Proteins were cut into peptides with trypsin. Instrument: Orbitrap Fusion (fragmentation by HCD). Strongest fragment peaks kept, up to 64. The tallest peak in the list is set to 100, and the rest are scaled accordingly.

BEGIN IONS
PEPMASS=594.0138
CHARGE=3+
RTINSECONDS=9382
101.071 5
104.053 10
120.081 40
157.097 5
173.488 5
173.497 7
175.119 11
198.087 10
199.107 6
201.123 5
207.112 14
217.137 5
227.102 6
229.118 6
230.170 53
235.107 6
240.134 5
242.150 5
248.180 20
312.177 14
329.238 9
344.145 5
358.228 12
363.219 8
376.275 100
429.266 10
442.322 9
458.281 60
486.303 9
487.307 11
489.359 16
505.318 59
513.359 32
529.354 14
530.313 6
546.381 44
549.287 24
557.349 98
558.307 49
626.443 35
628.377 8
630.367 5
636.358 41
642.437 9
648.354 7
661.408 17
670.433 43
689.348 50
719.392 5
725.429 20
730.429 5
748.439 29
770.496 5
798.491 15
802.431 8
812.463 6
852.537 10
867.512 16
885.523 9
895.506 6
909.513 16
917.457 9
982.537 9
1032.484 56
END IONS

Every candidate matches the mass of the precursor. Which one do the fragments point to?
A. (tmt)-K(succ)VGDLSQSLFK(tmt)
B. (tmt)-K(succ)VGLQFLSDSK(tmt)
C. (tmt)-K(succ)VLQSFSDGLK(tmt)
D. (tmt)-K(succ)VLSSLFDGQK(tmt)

The peptide is (tmt)-K(succ)VLQSFSDGLK(tmt) (C).

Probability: 0.90
Fragment ions: 101.07 is Q immonium; 120.08 is F immonium; 207.11 is SF-CO internal; 230.17 is cleaved tag; 235.11 is SF internal; 242.15 is LQ internal; 376.28 is y(1); 458.28 is b(1); 489.36 is y(2); 529.35 is a(2); 546.38 is y(3); 557.35 is b(2); 642.44 is a(3); 661.41 is y(4); 670.43 is b(3); 730.43 is y(5)-H2O; 748.44 is y(5); 770.50 is a(4); 798.49 is b(4); 867.51 is b(5)-H2O; 885.52 is b(5); 895.51 is y(6); 982.54 is y(7)